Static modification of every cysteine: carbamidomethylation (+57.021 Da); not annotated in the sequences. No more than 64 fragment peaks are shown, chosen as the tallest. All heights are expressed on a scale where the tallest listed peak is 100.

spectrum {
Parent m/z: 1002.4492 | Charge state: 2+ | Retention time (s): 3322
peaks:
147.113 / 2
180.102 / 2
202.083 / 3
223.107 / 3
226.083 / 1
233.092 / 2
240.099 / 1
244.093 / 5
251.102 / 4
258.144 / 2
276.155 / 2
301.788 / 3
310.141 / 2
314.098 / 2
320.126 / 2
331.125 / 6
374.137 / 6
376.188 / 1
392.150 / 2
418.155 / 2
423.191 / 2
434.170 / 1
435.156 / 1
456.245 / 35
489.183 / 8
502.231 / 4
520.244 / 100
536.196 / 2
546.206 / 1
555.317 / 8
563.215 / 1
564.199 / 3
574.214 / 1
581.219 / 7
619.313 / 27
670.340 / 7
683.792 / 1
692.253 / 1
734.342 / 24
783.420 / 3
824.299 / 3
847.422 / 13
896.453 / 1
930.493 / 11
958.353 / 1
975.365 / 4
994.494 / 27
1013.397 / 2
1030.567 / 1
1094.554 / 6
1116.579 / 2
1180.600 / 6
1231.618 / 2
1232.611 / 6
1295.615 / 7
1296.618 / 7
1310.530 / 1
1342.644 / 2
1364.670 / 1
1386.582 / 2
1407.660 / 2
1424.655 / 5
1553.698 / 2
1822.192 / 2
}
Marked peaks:
  147.113 y1+
  276.155 y2+
  423.191 y3+
  520.244 y4+
  619.313 y5+
  734.342 y6+
  847.422 y7+
  994.494 y8+
  1180.600 y10+
  1295.615 y11+
  251.102 b2+
  581.219 b5+
  824.299 b7+
  258.144 y2-H2O+
  456.245 y4-CH4SO+
  502.231 y4-H2O+
  555.317 y5-CH4SO+
  670.340 y6-CH4SO+
  783.420 y7-CH4SO+
  930.493 y8-CH4SO+
  1231.618 y11-CH4SO+
  233.092 b2-H2O+
  320.126 b3-H2O+
  434.170 b4-H2O+
  435.156 b4-NH3+
  563.215 b5-H2O+
  564.199 b5-NH3+
  692.253 b6-NH3+
  223.107 a2+
  310.141 a3+
  202.083 int(SN)
  226.083 int(NE-H2O)
  244.093 int(NE)
  331.125 int(SNE)
  374.137 int(PM(ox)E)
  376.188 int(FID)
  418.155 int(SSNE)
  1296.618 y11+ M+1
Rank 1: YSSNEQDSVFIDVPM(ox)EK - 99%
PTMs: oxidation on M15 | Chemical formula: C86H130N20O33S | Monoisotopic mass: 2002.8830 Da | Precursor error: +0.4 ppm | Matched intensity: 84% | Bond coverage: 12 of 16 | Protein: Ubiquitin carboxyl-terminal hydrolase (SMACR_09023, A0A8S8ZXH7)

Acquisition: Sample origin: Sordaria macrospora. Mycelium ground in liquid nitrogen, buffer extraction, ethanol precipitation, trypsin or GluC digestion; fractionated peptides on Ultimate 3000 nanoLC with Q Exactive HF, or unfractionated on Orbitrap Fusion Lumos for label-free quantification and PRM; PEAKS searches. Sample details: strain: R19027 (wild type); genotype: wild type; genome: PRJNA391581; material: mycelium; time: 7 days; medium: BMM liquid medium; method: trypsin digestion, pH 8. Digestion was done with trypsin.